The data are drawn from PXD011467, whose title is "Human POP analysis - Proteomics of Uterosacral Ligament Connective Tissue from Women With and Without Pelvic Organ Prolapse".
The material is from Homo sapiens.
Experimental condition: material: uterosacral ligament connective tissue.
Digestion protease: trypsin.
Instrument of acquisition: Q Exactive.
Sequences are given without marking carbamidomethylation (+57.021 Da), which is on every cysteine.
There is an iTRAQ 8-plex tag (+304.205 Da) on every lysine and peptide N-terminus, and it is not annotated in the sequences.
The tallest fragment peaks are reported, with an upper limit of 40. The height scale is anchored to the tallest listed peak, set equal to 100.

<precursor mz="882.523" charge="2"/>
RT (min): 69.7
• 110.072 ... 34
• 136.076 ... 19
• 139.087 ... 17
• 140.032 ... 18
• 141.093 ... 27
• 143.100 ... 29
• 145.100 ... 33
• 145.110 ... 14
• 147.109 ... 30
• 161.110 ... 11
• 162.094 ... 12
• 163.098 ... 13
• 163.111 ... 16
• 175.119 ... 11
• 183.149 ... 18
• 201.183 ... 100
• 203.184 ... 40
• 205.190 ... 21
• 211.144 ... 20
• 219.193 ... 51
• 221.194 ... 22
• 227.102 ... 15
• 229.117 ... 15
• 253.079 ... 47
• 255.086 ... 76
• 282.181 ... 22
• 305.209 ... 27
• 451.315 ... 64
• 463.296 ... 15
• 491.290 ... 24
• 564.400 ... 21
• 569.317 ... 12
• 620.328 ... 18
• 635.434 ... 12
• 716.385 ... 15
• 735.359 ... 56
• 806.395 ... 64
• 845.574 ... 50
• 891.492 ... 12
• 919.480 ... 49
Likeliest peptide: WEDAIPLALK
Confidence: 0.99
Other possibilities: -
Molecular formula: C69[13C]14H134N18[15N]2O21
Intensity explained: 36%
Cleavages seen: 8 of 9
Organism: Homo sapiens
Measured neutral mass: 1763.031 Da
Residues the ladder does not order: P6-L7
Peak annotations: y1 +K (451.32), y2 +L (564.40), y3 +A (635.43), y5 +PL (845.57), b1 +W (491.29), b2 +E (620.33), b3 +D (735.36), b4 +A (806.40), b5 +I (919.48), a1 (463.30), int(AIP) (282.18), tag ion (305.21)